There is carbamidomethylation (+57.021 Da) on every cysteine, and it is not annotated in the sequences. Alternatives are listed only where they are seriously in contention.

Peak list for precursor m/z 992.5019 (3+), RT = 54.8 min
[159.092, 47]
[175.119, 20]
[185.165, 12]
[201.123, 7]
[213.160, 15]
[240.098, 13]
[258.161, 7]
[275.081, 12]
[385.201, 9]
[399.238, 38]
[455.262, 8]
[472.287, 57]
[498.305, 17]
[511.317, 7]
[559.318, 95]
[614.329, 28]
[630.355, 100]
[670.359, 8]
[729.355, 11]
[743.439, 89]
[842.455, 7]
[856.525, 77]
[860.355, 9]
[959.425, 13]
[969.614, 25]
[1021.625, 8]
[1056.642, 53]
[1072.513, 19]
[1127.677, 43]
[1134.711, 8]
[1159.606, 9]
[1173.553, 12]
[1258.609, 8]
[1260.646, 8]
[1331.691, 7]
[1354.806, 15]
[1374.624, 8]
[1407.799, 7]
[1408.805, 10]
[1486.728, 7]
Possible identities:
1) VLWVGDCELTNSSCGGLASLLLASPSLR | 99%
Modifications: only the fixed ones; Formula: C128H211N35O42S2; Calculated monoisotopic mass: 2974.4892 Da; Mass error: -1.8 ppm; Matched intensity: 83%; Cleavages seen: 18 of 27; From protein: Ribonuclease inhibitor (RNH1, A0AAA9SSX1); Taxon: Bos taurus; Observed mass: 2974.484 Da; Order taken from the database: V1-L2, G5-D6, C7-E8, N11-S12, S13-C14, G15-L17, P25-L27
Assignments:
175.119 → y1
472.287 → y4
559.318 → y5
630.355 → y6
743.439 → y7
856.525 → y8
969.614 → y9
1056.642 → y10
1127.677 → y11
1354.806 → y14
213.160 → b2
399.238 → b3
498.305 → b4
670.359 → b6
959.425 → b8
1072.513 → b9
1173.553 → b10
1374.624 → b12
455.262 → y4-NH3
185.165 → a2
201.123 → SL internal
275.081 → CGG internal
159.092 → immonium W

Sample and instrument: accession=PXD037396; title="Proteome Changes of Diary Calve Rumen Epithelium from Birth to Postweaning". The material is from Bos taurus. Conditions of this sample: strain: Holstein; material: rumen epithelium. Proteolysis was carried out with trypsin. Tandem mass spectra were obtained on Q Exactive HF by means of HCD fragmentation.